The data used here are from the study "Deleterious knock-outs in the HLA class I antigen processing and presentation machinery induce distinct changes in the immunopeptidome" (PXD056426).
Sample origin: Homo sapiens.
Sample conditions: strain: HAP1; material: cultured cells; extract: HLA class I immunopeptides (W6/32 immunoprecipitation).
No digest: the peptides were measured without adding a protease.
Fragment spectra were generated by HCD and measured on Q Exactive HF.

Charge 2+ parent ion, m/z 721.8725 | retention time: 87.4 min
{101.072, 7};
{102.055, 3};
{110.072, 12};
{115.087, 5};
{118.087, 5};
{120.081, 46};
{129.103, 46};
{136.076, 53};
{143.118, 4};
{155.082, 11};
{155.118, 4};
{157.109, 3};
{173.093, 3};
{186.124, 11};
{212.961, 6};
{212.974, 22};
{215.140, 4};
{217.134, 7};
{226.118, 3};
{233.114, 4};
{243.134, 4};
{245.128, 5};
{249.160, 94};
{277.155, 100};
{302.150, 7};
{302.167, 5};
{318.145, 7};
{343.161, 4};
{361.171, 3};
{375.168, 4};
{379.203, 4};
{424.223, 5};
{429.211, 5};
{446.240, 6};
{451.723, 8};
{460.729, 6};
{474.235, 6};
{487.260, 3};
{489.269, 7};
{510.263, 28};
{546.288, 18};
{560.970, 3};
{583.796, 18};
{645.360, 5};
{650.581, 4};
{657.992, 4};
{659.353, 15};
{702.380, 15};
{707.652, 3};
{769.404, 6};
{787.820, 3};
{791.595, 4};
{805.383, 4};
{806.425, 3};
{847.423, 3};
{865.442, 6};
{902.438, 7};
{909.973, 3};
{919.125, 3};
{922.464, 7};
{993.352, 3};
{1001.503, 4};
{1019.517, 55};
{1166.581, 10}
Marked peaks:
mz,ion
118.087,y1
233.114,y2
361.171,y3
489.269,y4
546.288,y5
645.360,y6
702.380,y7
865.442,y8
922.464,y9
1019.517,y10
510.263,y10++
1166.581,y11
583.796,y11++
277.155,b2
424.223,b3
343.161,y3-H2O
1001.503,y10-H2O
249.160,a2
155.082,internal PG
186.124,internal GK
217.134,internal FP-CO
245.128,internal FP
302.150,internal FPG
318.145,internal PGY
375.168,internal PGYG
429.211,internal GKQD
474.235,internal PGYGV
101.072,immonium Q
120.081,immonium F
136.076,immonium Y
Proposed sequence: YLFPGYGVGKQDV 0.99
Mods: none
Monoisotopic mass: 1441.7242 Da
Precursor error: +4.4 ppm
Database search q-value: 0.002
Taxon: Homo sapiens
Observed mass: 1441.730 Da
Residues the ladder does not order: Y1-L2